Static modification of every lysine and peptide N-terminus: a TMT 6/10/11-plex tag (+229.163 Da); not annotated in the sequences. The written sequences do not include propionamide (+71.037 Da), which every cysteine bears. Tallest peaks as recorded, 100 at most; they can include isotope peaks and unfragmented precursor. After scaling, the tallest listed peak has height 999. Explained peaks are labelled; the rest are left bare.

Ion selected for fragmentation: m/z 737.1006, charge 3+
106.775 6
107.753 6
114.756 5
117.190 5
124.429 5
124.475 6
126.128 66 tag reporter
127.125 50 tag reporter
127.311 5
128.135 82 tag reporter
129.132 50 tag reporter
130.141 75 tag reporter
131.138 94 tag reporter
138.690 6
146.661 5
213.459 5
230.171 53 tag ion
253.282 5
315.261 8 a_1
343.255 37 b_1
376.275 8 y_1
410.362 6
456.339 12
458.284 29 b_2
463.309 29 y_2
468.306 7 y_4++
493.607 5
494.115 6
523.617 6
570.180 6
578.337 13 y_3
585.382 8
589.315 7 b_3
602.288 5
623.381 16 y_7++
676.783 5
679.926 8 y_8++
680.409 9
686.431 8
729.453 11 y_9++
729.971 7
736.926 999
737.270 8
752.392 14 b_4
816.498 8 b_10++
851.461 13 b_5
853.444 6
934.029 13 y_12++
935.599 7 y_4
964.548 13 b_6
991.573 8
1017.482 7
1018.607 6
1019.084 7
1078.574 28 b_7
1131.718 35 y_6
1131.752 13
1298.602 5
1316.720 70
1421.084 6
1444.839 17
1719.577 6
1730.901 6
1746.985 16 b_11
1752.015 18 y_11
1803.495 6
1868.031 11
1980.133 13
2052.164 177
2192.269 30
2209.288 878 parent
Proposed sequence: LDMYVLNPVKDSK
Reliability: 99%
Modified residues: only the fixed ones
Molecular formula: C92[13C]12H172N19[15N]3O27S
Error: +0.1 ppm
Share of listed intensity explained: 52%
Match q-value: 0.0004
Neutral mass: 2208.280 Da

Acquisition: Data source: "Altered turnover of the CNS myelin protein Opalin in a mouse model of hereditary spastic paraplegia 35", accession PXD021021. Taxonomy: Mus musculus. Sample details: material: brain myelin; mixed conditions: wild type and FA2H knockout at 6, 13 and 17 months. Digestion enzyme: trypsin. Source instrument: LTQ Orbitrap Velos. Multiply charged fragments may be listed at their singly charged m/z, since the data were charge-deconvoluted.